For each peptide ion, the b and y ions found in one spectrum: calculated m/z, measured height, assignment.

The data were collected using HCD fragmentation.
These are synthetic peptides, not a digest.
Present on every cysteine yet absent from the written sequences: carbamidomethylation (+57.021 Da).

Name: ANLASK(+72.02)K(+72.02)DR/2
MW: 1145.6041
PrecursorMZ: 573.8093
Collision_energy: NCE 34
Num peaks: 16
175.119 28 y1
186.087 76 b2
290.146 7 y2
299.171 28 b3
329.182 2 b6^2
370.208 3 b4
389.209 7 y5^2
424.727 3 y6^2
481.269 2 y7^2
490.262 16 y3
690.378 20 y4
777.410 100 y5
848.447 93 y6
857.473 2 b7
961.531 31 y7
972.500 2 b8

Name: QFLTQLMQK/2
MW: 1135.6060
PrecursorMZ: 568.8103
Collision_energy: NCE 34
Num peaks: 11
147.113 43 y1
275.171 38 y2
276.134 21 b2
374.705 4 y6^2
389.218 15 b3
406.212 58 y3
519.296 61 y4
647.354 28 y5
748.402 100 y6
861.486 64 y7
1008.555 12 y8

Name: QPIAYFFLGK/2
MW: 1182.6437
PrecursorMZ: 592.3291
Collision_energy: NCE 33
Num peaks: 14
147.113 37 y1
204.134 100 y2
226.119 5 b2
317.218 61 y3
339.203 4 b3
387.713 4 y6^2
464.287 40 y4
528.300 3 y9^2
611.355 60 y5
774.419 56 y6
845.456 66 y7
867.440 3 b7
958.540 29 y8
1037.546 6 b9

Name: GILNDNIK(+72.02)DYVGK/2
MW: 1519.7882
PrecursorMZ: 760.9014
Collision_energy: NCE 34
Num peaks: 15
147.113 59 y1
171.113 42 b2
204.134 79 y2
284.197 16 b3
303.203 32 y3
398.240 11 b4
466.266 27 y4
581.293 43 y5
627.310 15 b6
781.409 75 y6
894.493 26 y7
1008.536 100 y8
1123.563 44 y9
1237.606 58 y10
1350.690 20 y11

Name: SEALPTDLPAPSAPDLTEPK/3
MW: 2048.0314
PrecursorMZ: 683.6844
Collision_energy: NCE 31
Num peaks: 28
147.113 60 y1
187.108 3 y3^2
217.082 29 b2
244.166 100 y2
288.119 60 b3
373.208 3 y3
400.213 14 y7^2
401.203 14 b4
435.732 3 y8^2
474.256 3 y4
498.256 7 b5
527.774 25 y10^2
587.340 1 y5
611.819 3 y12^2
668.361 3 y13^2
702.367 1 y6
714.330 7 b7
799.420 29 y7
824.925 6 y16^2
827.415 7 b8
870.457 3 y8
881.467 1 y17^2
957.489 12 y9
995.504 4 b10
1054.542 6 y10
1125.579 1 y11
1222.631 15 y12
1335.715 1 y13